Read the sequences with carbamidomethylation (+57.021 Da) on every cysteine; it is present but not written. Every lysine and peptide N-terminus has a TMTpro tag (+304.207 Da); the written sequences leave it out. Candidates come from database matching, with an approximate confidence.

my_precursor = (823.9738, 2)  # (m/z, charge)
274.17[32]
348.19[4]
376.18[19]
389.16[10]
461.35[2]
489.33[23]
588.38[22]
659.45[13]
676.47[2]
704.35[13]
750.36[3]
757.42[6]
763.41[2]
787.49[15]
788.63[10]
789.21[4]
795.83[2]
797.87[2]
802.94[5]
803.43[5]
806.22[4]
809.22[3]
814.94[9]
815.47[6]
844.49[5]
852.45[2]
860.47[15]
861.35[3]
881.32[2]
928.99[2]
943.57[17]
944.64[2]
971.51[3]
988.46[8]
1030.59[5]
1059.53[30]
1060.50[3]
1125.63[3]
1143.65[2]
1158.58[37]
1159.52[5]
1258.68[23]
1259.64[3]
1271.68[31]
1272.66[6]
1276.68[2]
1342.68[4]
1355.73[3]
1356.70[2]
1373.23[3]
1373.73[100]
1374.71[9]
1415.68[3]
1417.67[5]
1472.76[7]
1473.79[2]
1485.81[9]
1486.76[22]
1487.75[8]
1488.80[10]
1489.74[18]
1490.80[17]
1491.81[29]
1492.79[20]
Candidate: AIVAQGVSLDDVR
Estimated probability: 99%
Modifications: only the fixed ones; Calculated monoisotopic mass: 1645.9324 Da; Bond coverage: 12 of 12; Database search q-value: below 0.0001; Protein's organism: Streptomyces formicae; Neutral mass: 1645.933 Da; Residues whose order the peaks leave open: none
Identified fragments:
| m/z | ion |
|---|---|
| 274.17 | y2 |
| 389.16 | y3 |
| 704.35 | y6 |
| 803.43 | y7 |
| 860.47 | y8 |
| 988.46 | y9 |
| 1059.53 | y10 |
| 1158.58 | y11 |
| 1271.68 | y12 |
| 376.18 | b1 |
| 489.33 | b2 |
| 588.38 | b3 |
| 659.45 | b4 |
| 787.49 | b5 |
| 844.49 | b6 |
| 943.57 | b7 |
| 1030.59 | b8 |
| 1143.65 | b9 |
| 1258.68 | b10 |
| 1373.73 | b11 |
| 1472.76 | b12 |
| 971.51 | y9-NH3 |
| 1125.63 | b9-H2O |
| 1355.73 | b11-H2O |
| 348.19 | a1 |
| 461.35 | a2 |
| 814.94 | prec-H2O++ |
| 788.63 | b5 M+1 |
| 861.35 | y8 M+1 |
| 944.64 | b7 M+1 |
| 1060.50 | y10 M+1 |
| 1159.52 | y11 M+1 |
| 1259.64 | b10 M+1 |
| 1272.66 | y12 M+1 |
| 1374.71 | b11 M+1 |
| 1473.79 | b12 M+1 |

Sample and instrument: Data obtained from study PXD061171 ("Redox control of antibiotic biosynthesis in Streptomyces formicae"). In terms of species, the sample is from Streptomyces formicae. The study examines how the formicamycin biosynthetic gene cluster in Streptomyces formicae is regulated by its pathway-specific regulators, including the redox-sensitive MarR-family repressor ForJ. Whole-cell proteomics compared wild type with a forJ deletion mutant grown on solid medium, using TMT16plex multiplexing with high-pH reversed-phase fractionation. Experimental condition: material: whole-cell biomass; medium: SFM agar; time: 5 days growth. Peptides were produced with trypsin as the protease. Data were collected with CID fragmentation on Orbitrap Eclipse. Fragment masses are of low resolution, good to about 0.5 m/z.